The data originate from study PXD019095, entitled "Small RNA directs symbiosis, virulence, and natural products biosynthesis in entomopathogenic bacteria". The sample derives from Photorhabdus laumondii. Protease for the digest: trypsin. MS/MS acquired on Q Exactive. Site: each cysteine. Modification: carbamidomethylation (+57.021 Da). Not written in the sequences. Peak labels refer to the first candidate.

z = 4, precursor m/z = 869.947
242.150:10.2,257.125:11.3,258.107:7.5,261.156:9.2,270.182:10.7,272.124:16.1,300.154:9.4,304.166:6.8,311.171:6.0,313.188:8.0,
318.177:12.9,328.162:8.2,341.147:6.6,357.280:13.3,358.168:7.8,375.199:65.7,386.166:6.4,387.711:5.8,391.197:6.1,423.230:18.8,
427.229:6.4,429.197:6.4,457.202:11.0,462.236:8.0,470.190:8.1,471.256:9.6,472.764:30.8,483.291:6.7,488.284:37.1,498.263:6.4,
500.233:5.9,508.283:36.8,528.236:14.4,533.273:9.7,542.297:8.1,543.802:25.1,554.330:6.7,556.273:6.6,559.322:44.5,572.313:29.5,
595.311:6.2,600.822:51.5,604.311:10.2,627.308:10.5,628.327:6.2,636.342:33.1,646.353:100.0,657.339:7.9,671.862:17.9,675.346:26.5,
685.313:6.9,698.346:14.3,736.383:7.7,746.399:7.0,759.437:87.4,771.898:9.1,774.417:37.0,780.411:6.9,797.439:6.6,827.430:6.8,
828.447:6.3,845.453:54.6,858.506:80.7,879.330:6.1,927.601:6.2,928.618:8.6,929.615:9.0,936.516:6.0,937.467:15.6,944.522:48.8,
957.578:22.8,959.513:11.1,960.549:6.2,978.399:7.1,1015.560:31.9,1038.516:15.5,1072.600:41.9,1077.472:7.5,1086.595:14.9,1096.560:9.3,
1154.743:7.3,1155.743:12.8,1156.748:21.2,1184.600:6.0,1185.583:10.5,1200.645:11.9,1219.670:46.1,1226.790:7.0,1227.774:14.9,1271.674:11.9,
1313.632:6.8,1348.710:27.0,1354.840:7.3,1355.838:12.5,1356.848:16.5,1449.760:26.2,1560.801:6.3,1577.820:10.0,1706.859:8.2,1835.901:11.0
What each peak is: 261.156 -> y(2) | 318.177 -> y(3) | 375.199 -> y(4) | 488.284 -> y(5) | 559.322 -> y(6) | 646.353 -> y(7) | 759.437 -> y(8) | 858.506 -> y(9) | 957.578 -> y(10) | 1072.600 -> y(11) | 1219.670 -> y(12) | 1348.710 -> y(13) | 1449.760 -> y(14) | 1577.820 -> y(15) | 1706.859 -> y(16) | 1835.901 -> y(17) | 304.166 -> b(3) | 391.197 -> b(4) | 462.236 -> b(5) | 533.273 -> b(6) | 604.311 -> b(7) | 675.346 -> b(8) | 774.417 -> b(9) | 845.453 -> b(10) | 944.522 -> b(11) | 1015.560 -> b(12) | 1086.595 -> b(13) | 1200.645 -> b(15) | 1271.674 -> b(16) | 471.256 -> y(5)-NH3 | 542.297 -> y(6)-NH3 | 1560.801 -> y(15)-NH3 | 780.411 -> y(15)-H2O++ | 657.339 -> b(8)-H2O | 242.150 -> int. AAV | 257.125 -> int. AAGG | 258.107 -> int. EQ | 270.182 -> int. VAV | 272.124 -> int. AAE | 300.154 -> int. EAV | 313.188 -> int. AAAV | 429.197 -> int. EAVE
Candidate: FGVSAAAAVAVAAGGAAEAVEEQTEFDVVLSAIGGNK (confident)
Modifications: none
Molecular formula: C152H242N40O53
Calculated mass: 3475.7471 Da
Share of listed intensity explained: 60%
Bonds covered: 29 of 36
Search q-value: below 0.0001
Organism: Photorhabdus laumondii